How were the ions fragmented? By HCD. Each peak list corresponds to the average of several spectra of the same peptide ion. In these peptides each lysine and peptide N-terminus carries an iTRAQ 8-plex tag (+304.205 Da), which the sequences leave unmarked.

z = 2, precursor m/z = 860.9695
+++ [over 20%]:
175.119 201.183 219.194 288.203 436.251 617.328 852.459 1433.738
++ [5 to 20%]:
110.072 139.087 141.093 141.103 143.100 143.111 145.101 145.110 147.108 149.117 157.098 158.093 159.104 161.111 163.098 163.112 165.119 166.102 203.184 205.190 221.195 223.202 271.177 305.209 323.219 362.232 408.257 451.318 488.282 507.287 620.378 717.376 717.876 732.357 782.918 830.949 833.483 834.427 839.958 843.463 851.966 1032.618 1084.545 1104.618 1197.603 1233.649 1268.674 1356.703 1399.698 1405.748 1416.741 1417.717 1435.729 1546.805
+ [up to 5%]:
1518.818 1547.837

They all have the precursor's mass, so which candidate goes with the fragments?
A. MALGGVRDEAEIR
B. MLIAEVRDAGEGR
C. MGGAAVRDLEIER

It is A, MALGGVRDEAEIR. Matched fragment ions of the b and y series: 14 for A, 3 for B and 3 for C.

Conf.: confident, 99%
Assignments:
internal GV 157.098
y1-NH3 158.093
y1 175.119
y2-NH3 271.177
y2 288.203
tag ion 305.209
a1 408.257
b1 436.251
y4 488.282
b2 507.287
y5 617.328
b3 620.378
b11++ 717.376
b11++ M+1 717.876
y6 732.357
b6 833.483
precursor-H2O++ 851.966
precursor-NH3++ 852.459
y10-NH3 1084.545
b8 1104.618
y11-NH3 1197.603
b9 1233.649
y12-NH3 1268.674
a11 1405.748
b11-NH3 1416.741
b11 1433.738
a12 1518.818
b12 1546.805